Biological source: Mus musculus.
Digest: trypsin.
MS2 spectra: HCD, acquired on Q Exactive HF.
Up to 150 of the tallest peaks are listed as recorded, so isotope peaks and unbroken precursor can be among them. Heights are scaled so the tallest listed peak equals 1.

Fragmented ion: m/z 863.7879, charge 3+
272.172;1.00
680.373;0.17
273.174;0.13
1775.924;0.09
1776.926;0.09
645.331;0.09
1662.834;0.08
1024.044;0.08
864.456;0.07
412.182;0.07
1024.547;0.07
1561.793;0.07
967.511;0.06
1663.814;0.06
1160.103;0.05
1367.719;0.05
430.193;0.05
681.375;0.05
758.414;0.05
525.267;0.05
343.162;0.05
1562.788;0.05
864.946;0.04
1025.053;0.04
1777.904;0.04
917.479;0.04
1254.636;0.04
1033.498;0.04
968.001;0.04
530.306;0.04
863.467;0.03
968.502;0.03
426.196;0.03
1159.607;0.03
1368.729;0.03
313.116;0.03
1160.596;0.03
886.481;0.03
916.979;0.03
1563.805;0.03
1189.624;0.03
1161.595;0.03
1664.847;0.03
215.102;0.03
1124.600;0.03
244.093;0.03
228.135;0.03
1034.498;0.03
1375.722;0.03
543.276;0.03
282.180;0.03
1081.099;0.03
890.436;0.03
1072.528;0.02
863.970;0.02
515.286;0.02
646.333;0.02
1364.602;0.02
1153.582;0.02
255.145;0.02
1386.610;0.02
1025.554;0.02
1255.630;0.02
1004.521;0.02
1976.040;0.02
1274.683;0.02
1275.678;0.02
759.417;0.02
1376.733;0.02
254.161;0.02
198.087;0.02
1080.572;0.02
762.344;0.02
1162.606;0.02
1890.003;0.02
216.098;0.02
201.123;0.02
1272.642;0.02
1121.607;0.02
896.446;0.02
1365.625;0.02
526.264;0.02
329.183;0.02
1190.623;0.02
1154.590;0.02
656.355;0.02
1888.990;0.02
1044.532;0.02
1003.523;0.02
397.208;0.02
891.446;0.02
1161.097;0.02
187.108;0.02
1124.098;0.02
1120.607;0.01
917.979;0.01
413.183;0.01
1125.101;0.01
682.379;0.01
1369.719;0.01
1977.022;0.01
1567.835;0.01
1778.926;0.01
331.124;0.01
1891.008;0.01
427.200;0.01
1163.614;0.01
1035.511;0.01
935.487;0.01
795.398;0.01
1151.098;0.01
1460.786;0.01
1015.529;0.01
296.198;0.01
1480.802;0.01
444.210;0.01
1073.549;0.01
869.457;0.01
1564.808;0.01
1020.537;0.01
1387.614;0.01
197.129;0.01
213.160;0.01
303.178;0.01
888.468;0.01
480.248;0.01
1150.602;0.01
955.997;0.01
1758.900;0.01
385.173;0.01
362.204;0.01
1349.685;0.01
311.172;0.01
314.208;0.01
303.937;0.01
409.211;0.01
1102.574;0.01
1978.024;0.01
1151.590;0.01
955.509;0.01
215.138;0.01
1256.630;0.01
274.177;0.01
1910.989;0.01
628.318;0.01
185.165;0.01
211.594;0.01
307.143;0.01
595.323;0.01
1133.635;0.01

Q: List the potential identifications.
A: {"VDQSILTGESVSVIKHTDPVPDPR": "99%"}

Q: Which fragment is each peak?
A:
y2	272.17
y6	680.37
y7	795.40
y8	896.45
y9	1033.50
y11	1274.68
y13	1460.79
y16	1775.92
y16 2+	888.47
y17 2+	916.98
y18 2+	967.51
y19 2+	1024.04
y20 2+	1080.57
y21 2+	1124.10
b2	215.10
b3	343.16
b4	430.19
b5	543.28
b6	656.36
b22 2+	1159.61
y2-H2O	254.16
y2-NH3	255.15
y16-NH3	1758.90
y19-NH3 2+	1015.53
b4-H2O	412.18
b5-H2O	525.27
b22-H2O 2+	1150.60
a2	187.11
a5	515.29
int(VI-CO)	185.17
int(PV)	197.13
int(QS-H2O)	198.09
int(SI)	201.12
int(VI)	213.16
int(LT)	215.14
int(QS)	216.10
int(DQ)	244.09
int(SIL-H2O)	296.20
int(QSI-H2O)	311.17
int(DQS-H2O)	313.12
int(SIL)	314.21
int(QSI)	329.18
int(DQS)	331.12
int(DPVP)	409.21
int(DQSI)	444.21
y2 13C	273.17
y2 13C2	274.18
b4-H2O 13C	413.18
y6 13C	681.38
y6 13C2	682.38
y17 2+ 13C	917.48
y17 2+ 13C2	917.98
y19 2+ 13C	1024.55
y19 2+ 13C2	1025.05
y19 2+ 13C3	1025.55
y9 13C	1034.50
y21 2+ 13C	1124.60
y21 2+ 13C2	1125.10
b22-H2O 2+ 13C	1151.10
b22-H2O 2+ 13C2	1151.59
b22 2+ 13C	1160.10
b22 2+ 13C2	1160.60
b22 2+ 13C3	1161.10
y11 13C	1275.68
y16 13C	1776.93

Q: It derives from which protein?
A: Sarcoplasmic/endoplasmic reticulum calcium ATPase 1 (Atp2a1, Q8R429), residues 175 to 198 (shared; other genes: 1).